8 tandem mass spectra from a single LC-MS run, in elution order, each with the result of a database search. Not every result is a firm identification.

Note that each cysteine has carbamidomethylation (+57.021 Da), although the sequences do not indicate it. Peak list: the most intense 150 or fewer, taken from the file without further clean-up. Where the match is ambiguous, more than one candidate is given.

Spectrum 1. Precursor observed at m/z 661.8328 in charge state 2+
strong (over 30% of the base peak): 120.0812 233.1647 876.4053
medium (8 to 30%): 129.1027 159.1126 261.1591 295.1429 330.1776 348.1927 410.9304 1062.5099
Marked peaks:
120.0812,F immonium
876.4053,y10
233.1647,a2
1062.5099,y12
330.1776,b3-H2O
348.1927,b3
261.1591,b2
129.1027,y1-H2O
Proposed sequence: LFSVGAGASEEGAK (tentative, 60%)
Neutral mass: 1321.651 Da

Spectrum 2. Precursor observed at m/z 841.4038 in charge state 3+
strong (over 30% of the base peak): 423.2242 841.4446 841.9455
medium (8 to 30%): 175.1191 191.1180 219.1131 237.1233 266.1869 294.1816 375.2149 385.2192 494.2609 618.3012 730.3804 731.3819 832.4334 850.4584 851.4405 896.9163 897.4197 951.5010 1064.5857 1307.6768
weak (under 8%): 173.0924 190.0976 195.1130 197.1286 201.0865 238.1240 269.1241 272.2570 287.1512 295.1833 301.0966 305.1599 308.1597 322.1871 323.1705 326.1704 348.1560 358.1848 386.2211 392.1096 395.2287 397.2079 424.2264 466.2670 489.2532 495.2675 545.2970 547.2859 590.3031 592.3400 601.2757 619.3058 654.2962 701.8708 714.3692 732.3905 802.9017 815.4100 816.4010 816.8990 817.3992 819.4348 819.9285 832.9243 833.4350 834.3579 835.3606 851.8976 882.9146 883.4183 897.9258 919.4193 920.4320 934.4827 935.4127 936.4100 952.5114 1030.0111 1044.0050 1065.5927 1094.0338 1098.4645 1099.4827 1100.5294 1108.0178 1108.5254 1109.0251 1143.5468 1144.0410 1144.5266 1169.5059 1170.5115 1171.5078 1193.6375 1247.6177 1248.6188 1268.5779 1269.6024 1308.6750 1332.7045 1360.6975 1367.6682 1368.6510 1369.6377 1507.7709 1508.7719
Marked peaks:
423.2242,PPVE internal
237.1233,y2
897.4197,b15^2 M+1
385.2192,b3
730.3804,y7
896.9163,b15^2
294.1816,PPV internal
494.2609,PPVEA internal
1108.5254,b19^2 M+1
919.4193,b8
1108.0178,b19^2
1144.0410,b20^2 M+1
326.1704,PVE internal
817.3992,b14^2 M+1
897.9258,b15^2 M+2
424.2264,PPVE internal M+1
816.8990,b14^2
1143.5468,b20^2
238.1240,y2 M+1
308.1597,y3
1109.0251,b19^2 M+2
295.1833,PPV internal M+1
397.2079,PVEA internal
348.1560,EAF internal
386.2211,b3 M+1
495.2675,PPVEA internal M+1
Proposed sequence: RIDQAYGDRNLVCACPPVEAFA (good, 90%)
Modified residues: only the fixed ones
Intensity explained: 28%
Bond coverage: 6 of 21
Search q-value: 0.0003
Source protein: Glycine dehydrogenase (decarboxylating) (gcvP, A0AAJ5SK22)
Neutral mass: 2521.190 Da
Order not fixed by the main ion series: R1-D3, Q4-D8, R9-A14, P16-E19, F21-A22
Another precursor seems to contribute: AFRNEITPGNFIFR [z=2] - y1 175.1191, b2 219.1131, y2 322.1871, b3 375.2149, b4 489.2532, b5 618.3012, b6 731.3819, b7 832.4334, y7 850.4584, y8 951.5010, y9 1064.5857, y10 1193.6375, b11 1247.6177, y11 1307.6768, b12 1360.6975, b13 1507.7709

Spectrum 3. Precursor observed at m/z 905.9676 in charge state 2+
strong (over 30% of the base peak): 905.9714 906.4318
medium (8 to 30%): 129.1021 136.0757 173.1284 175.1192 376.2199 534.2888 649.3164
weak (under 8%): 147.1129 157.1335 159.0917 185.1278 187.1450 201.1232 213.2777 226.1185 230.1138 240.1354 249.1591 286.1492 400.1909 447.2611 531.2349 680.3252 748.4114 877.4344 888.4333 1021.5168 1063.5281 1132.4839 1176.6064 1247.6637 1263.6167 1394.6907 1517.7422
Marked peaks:
905.9714,precursor^2
175.1192,y1
136.0757,Y immonium
1021.5168,y8
1247.6637,b10
159.0917,W immonium
249.1591,a2
1176.6064,b9
1394.6907,b11
1063.5281,b8
1517.7422,y12-NH3
877.4344,b7
400.1909,y3-NH3
748.4114,y6
286.1492,y2-NH3
Proposed sequence: YLDREISWLAFNQR (tentative, 50%) / YLDRELSWLAFNQR (tentative, 50%)
These differ only by I and L, which have the same mass.
Neutral mass: 1809.921 Da

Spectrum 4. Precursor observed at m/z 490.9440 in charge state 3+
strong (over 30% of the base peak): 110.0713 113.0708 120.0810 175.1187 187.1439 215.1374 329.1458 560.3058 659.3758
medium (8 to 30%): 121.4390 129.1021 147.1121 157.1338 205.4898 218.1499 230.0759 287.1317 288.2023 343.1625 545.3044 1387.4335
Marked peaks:
659.3758,y6
560.3058,y5
187.1439,a2
215.1374,b2
329.1458,VDN internal
129.1021,y1-H2O
147.1121,y1
343.1625,DNI internal
218.1499,y2
Proposed sequence: LTGQLDAIVDNIAK (good, 90%)
Modified residues: none
Intensity explained: 47%
Bond coverage: 5 of 13
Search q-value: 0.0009
Source protein: Aspartyl/glutamyl-tRNA(Asn/Gln) amidotransferase subunit C (gatC, A0A147EUS2)
Neutral mass: 1469.810 Da
Order not fixed by the main ion series: L1-T2, G3-I8, D10-I12

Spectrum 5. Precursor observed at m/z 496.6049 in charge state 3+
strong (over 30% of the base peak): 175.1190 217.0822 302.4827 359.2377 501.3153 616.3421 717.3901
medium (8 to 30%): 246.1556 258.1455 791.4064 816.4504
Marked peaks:
717.3901,y7
616.3421,y6
501.3153,y5
175.1190,y1
217.0822,TD internal
359.2377,y3
816.4504,y8
246.1556,y2
258.1455,b3
Proposed sequence: SGIVDSLVTDAALAR (firm, 99%)
Modified residues: none
Intensity explained: 82%
Bond coverage: 8 of 14
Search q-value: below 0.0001
Neutral mass: 1486.793 Da
Order not fixed by the main ion series: S1-I3, V4-L7

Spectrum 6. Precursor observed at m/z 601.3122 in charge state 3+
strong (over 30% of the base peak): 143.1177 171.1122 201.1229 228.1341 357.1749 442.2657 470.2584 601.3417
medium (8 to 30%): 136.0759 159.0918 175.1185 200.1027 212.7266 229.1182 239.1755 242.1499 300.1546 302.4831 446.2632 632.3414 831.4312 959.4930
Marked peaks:
228.1341,b2
959.4930,y9
831.4312,y7
242.1499,LGA internal
159.0918,W immonium
446.2632,y4
632.3414,y5
300.1546,ALD internal
200.1027,GAA internal
Proposed sequence: LNIAACSLGAAQWALDK (good, 90%)
Modified residues: only the fixed ones
Intensity explained: 25%
Bond coverage: 5 of 16
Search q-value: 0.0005
Neutral mass: 1800.915 Da
Order not fixed by the main ion series: L1-N2, I3-L8, G9-A10, A11-Q12, A14-K17

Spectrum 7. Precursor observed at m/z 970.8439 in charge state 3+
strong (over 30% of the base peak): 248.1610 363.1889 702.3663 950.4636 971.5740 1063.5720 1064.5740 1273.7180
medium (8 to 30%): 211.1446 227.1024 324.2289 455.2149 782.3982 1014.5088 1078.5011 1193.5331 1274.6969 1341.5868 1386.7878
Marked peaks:
702.3663,y6
1273.7180,b11
950.4636,y8
1063.5720,b9
248.1610,y2
1064.5740,b9 M+1
363.1889,y3
1078.5011,y10
1014.5088,y10-CH4SO
324.2289,IPL internal
455.2149,PEID internal
211.1446,IP internal
1193.5331,y11
1386.7878,b12
782.3982,b6
227.1024,PE internal
Proposed sequence: LTIWMHPAIPLILAFDGATM[Oxidation]PEIDTK (good, 90%)
Modified residues: oxidation on M20
Intensity explained: 87%
Bond coverage: 10 of 25
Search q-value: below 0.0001
Neutral mass: 2909.510 Da
Order not fixed by the main ion series: L1-H6, P7-I9, P10-L11, L13-F15, G17-A18, T19-M20, P21-I23, T25-K26

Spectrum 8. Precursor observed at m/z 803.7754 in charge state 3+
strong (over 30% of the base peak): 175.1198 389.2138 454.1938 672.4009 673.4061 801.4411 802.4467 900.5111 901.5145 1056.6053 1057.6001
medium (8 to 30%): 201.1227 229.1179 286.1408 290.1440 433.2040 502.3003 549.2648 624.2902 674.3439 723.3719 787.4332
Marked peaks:
672.4009,y6
175.1198,y1
900.5111,y8
801.4411,y7
454.1938,PGPSD internal
1056.6053,y10
802.4467,y7 M+1
901.5145,y8 M+1
1057.6001,y10 M+1
673.4061,y6 M+1
389.2138,b4
502.3003,y4
787.4332,b8
290.1440,y2
229.1179,DL internal
201.1227,DL-CO internal
674.3439,b7
286.1408,DLG internal
433.2040,IGFD internal
Proposed sequence: AIGFDLGIPGPSDLGVVEGLLVDR (fair, 80%) / AIGFDLGIPGPSDLGVVEGLIVDR (speculative, 10%)
These differ only by I and L, which have the same mass.
Neutral mass: 2408.304 Da

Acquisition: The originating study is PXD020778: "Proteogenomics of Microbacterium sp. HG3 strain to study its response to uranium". The sample was prepared from Microbacterium sp. Proteins were separated by SDS-PAGE, gel bands were excised and digested with trypsin, and peptides were analysed by nanoLC-MS/MS with a 180-min gradient on a Q Exactive HF. Sample details: strain: HG3. Proteolytic enzyme: trypsin. The instrument in this experiment was Q Exactive HF.